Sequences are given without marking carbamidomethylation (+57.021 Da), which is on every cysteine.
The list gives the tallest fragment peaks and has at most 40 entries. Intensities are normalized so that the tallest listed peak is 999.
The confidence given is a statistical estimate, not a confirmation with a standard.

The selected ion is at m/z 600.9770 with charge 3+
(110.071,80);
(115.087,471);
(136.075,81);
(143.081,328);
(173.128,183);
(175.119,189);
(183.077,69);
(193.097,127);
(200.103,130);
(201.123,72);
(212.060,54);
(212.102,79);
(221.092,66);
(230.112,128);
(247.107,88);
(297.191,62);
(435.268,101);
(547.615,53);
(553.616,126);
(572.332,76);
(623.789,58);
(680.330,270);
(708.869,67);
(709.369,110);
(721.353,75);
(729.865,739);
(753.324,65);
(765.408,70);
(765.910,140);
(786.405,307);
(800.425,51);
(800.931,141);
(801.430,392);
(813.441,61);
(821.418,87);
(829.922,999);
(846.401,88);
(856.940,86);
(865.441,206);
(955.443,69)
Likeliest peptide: AASIVLREDNCHFLR (high, 99%)
Elemental formula: C77H125N25O23S
Error: -0.5 ppm
Bonds covered: 10 of 14
Precursor neutral mass: 1799.909 Da
Residues the ladder does not order: R7-D9, N10-C11, F13-L14
Fragment matches: Imm-H 110.071; a2 115.087; b2 143.081; internal SI-CO 173.128; y1 175.119; internal SI 201.123; b3-H2O 212.102; b3 230.112; y3 435.268; y13³⁺ 553.616; y4 572.332; y9²⁺ 623.789; y10²⁺ 680.330; y11-NH3²⁺ 721.353; y11²⁺ 729.865; y12²⁺ 786.405; y13²⁺ 829.922; y6 846.401; y14²⁺ 865.441

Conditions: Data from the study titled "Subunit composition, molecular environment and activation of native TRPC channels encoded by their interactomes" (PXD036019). Organisms in this study: Mus musculus and Rattus norvegicus. Sample details: material: brain plasma membrane-enriched fraction; genotype: TRPC1 knockout; treatment: affinity purification with anti-TRPC1 antibodies (1A+1B); extract: solubilised in ComplexioLyte CL-91. The sample was digested using trypsin.